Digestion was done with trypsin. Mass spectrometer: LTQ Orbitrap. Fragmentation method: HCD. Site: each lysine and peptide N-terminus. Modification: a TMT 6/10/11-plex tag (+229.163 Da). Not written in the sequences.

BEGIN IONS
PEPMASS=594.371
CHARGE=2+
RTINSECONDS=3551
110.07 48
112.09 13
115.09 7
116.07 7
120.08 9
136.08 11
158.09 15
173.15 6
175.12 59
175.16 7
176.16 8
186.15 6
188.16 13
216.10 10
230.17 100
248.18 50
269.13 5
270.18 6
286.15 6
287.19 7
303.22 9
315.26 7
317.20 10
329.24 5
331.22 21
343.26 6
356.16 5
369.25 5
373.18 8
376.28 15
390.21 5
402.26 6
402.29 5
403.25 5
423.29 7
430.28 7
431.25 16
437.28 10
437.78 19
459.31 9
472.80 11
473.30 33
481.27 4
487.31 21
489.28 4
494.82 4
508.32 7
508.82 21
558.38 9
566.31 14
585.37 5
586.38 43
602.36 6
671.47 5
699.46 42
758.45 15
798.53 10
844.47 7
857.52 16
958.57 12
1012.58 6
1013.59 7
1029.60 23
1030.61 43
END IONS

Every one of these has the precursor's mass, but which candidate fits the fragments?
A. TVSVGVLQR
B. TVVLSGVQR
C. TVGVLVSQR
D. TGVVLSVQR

C, namely TVGVLVSQR. Matched b and y ions stand at 5 for A, 5 for B, 12 for C and 8 for D.

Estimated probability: 0.99
Interpreted peaks: {"immonium R-NH3": 112.09, "y1-NH3": 158.09, "y1": 175.12, "intact tag": 230.17, "GVL internal": 270.18, "y2-NH3": 286.15, "a1": 303.22, "b1": 331.22, "VGVL internal": 369.25, "y3-NH3": 373.18, "y3": 390.21, "a2": 402.29, "b2": 430.28, "b3": 487.31, "y4": 489.28, "a4": 558.38, "precursor-H2O^2": 585.37, "b4": 586.38, "y5": 602.36, "a5": 671.47, "b5": 699.46, "y7": 758.45, "b6": 798.53, "y8": 857.52}